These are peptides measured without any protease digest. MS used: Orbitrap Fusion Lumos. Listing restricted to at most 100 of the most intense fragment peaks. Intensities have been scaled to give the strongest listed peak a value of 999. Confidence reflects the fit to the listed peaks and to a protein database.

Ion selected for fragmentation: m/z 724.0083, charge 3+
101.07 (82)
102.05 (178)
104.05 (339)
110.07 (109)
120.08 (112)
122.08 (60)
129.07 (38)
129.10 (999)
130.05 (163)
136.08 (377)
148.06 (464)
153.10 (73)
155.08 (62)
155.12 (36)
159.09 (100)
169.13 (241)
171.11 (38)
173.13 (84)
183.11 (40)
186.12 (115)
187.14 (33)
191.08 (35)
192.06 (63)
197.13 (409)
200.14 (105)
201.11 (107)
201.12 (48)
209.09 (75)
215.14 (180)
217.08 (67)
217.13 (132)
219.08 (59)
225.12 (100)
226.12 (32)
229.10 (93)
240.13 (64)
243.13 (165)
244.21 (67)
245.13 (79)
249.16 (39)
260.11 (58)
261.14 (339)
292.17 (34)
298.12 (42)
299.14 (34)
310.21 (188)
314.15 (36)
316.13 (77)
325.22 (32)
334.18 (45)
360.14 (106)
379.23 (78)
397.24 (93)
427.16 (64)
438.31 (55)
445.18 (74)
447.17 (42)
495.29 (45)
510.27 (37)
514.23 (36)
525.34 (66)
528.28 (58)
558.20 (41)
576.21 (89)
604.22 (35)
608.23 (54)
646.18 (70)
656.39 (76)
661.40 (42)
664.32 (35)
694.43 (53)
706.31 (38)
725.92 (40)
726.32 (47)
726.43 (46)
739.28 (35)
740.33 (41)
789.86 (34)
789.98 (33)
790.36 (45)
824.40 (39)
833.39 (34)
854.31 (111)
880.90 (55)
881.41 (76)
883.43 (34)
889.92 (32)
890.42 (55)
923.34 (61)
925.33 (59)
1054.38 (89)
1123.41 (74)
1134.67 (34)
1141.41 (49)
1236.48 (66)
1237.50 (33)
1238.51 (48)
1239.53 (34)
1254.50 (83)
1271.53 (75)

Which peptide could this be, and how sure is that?
#1 MPMSEYDAESLKPVISMIE (confidence 99%)

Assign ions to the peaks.
102.05 = imm. E, 104.05 = imm. M, 130.05 = y(1)-H2O, 136.08 = imm. Y, 148.06 = y(1), 201.11 = a(2), 229.10 = b(2), 243.13 = y(2)-H2O, 261.14 = y(2), 298.12 = internal-PMS-H2O, 310.21 = internal-PVI, 316.13 = internal-PMS, 325.22 = internal-KPV, 360.14 = b(3), 397.24 = internal-PVIS, 445.18 = internal-PMSE, 447.17 = b(4), 528.28 = internal-PVISM, 558.20 = b(5)-H2O, 576.21 = b(5), 739.28 = b(6), 740.33 = b(13)^2+, 789.86 = b(14)^2+, 790.36 = b(14)^2+ 13C, 854.31 = b(7), 880.90 = b(16)-H2O^2+, 881.41 = b(16)-NH3^2+, 889.92 = b(16)^2+, 890.42 = b(16)^2+ 13C, 1054.38 = b(9), 1123.41 = b(10)-H2O, 1141.41 = b(10), 1236.48 = b(11)-H2O, 1254.50 = b(11)

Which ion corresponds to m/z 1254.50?
The annotation at m/z 1254.50 is b(11), which stands for the first 11 residues (MPMSEYDAESL), charge 1+.